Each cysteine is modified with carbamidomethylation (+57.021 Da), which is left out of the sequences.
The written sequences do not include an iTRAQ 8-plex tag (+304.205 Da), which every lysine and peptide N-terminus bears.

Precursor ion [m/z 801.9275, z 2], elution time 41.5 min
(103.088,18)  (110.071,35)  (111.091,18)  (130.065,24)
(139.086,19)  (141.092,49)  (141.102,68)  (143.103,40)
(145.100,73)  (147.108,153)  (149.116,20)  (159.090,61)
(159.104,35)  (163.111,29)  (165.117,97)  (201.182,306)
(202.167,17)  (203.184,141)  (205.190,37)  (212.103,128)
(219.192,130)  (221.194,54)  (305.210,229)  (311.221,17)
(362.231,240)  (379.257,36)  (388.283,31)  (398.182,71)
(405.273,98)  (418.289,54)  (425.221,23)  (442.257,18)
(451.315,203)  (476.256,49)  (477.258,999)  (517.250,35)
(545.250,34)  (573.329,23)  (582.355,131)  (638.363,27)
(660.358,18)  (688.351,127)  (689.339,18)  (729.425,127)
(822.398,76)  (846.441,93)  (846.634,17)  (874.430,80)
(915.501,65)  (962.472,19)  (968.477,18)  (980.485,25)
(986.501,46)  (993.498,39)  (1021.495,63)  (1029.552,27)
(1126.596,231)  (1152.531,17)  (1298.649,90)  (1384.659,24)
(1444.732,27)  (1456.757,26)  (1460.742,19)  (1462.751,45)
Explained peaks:
m/z 159.090: Imm-W
m/z 212.103: int(PN)
m/z 305.210: intact tag
m/z 362.231: b1
m/z 398.182: int(PNW)
m/z 451.315: y1
m/z 477.258: b2
m/z 545.250: int(PNWF)
m/z 582.355: y2
m/z 660.358: a4
m/z 688.351: b4
m/z 729.425: y3
m/z 846.441: a5
m/z 874.430: b5
m/z 915.501: y4
m/z 993.498: a6
m/z 1021.495: b6
m/z 1029.552: y5
m/z 1126.596: y6
m/z 1152.531: b7
Interpretation: GDPNWFMK
Confidence: near certain, 99%
Other candidates: none found
PTMs: only the fixed ones
Molecular formula: C60[13C]14H111N17[15N]2O18S
Monoisotopic mass: 1601.8486 Da
Explained intensity: 57%
Bond coverage: 7 of 7
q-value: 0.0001

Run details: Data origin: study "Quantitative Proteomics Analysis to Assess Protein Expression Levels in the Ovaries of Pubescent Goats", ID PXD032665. The sample originates from Capra hircus. Conditions of this sample: strain: Anhui white goat; material: ovary; itraq mix: prepubertal and pubertal ovaries. The proteins were cleaved with trypsin. The peptides were measured on Q Exactive HF.